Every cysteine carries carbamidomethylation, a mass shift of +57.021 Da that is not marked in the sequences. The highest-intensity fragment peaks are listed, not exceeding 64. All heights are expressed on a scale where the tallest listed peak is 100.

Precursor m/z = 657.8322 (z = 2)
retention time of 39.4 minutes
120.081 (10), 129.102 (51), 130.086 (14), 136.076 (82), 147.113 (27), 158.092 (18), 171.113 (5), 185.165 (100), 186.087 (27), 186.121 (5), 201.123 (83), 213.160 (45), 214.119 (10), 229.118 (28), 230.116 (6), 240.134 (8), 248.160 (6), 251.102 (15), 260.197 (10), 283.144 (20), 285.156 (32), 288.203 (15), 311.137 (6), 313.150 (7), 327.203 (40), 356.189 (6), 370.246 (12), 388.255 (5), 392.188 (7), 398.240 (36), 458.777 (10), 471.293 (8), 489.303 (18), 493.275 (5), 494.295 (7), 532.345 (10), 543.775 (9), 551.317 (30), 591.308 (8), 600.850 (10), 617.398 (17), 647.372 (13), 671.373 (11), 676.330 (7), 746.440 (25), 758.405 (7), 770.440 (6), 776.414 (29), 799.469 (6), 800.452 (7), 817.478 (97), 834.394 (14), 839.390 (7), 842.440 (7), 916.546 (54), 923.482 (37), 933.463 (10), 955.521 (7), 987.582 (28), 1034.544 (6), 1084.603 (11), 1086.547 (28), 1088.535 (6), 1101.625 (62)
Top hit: DIYFEDGKVTK - very high
PTMs: none
Calculated monoisotopic mass: 1313.6503 Da
Bond coverage: 7 of 10
Source protein: 5'-nucleotidase/2',3'-cyclic phosphodiesterase-like hydrolase (Ferpe_0915, H9UBY3)
Location: 260-270
Residues the ladder does not order: D1-I2, G7-V9
Fragment matches:
120.081 (10) <imm(F)>, 129.102 (51) <y1-H2O>, 130.086 (14) <y1-NH3>, 136.076 (82) <imm(Y)>, 147.113 (27) <y1>, 158.092 (18) <unassigned>, 171.113 (5) <unassigned>, 185.165 (100) <unassigned>, 186.087 (27) <unassigned>, 186.121 (5) <unassigned>, 201.123 (83) <a2>, 213.160 (45) <unassigned>, 214.119 (10) <unassigned>, 229.118 (28) <b2>, 230.116 (6) <unassigned>, 240.134 (8) <unassigned>, 248.160 (6) <y2>, 251.102 (15) <unassigned>, 260.197 (10) <unassigned>, 283.144 (20) <unassigned>, 285.156 (32) <unassigned>, 288.203 (15) <unassigned>, 311.137 (6) <unassigned>, 313.150 (7) <unassigned>, 327.203 (40) <unassigned>, 356.189 (6) <unassigned>, 370.246 (12) <unassigned>, 388.255 (5) <unassigned>, 392.188 (7) <unassigned>, 398.240 (36) <unassigned>, 458.777 (10) <unassigned>, 471.293 (8) <unassigned>, 489.303 (18) <unassigned>, 493.275 (5) <unassigned>, 494.295 (7) <unassigned>, 532.345 (10) <y5>, 543.775 (9) <y9²⁺>, 551.317 (30) <unassigned>, 591.308 (8) <y10-H2O²⁺>, 600.850 (10) <unassigned>, 617.398 (17) <unassigned>, 647.372 (13) <y6>, 671.373 (11) <unassigned>, 676.330 (7) <unassigned>, 746.440 (25) <unassigned>, 758.405 (7) <y7-H2O>, 770.440 (6) <unassigned>, 776.414 (29) <y7>, 799.469 (6) <unassigned>, 800.452 (7) <unassigned>, 817.478 (97) <unassigned>, 834.394 (14) <unassigned>, 839.390 (7) <unassigned>, 842.440 (7) <unassigned>, 916.546 (54) <unassigned>, 923.482 (37) <y8>, 933.463 (10) <unassigned>, 955.521 (7) <unassigned>, 987.582 (28) <unassigned>, 1034.544 (6) <unassigned>, 1084.603 (11) <unassigned>, 1086.547 (28) <y9>, 1088.535 (6) <unassigned>, 1101.625 (62) <unassigned>

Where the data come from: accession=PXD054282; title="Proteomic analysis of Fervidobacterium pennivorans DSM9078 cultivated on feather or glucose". The biological source of the sample is Fervidobacterium pennivorans DSM 9078. The sample: strain: DSM 9078; genome: CP003260. The sample was digested using trypsin. Recorded on Orbitrap Exploris 480.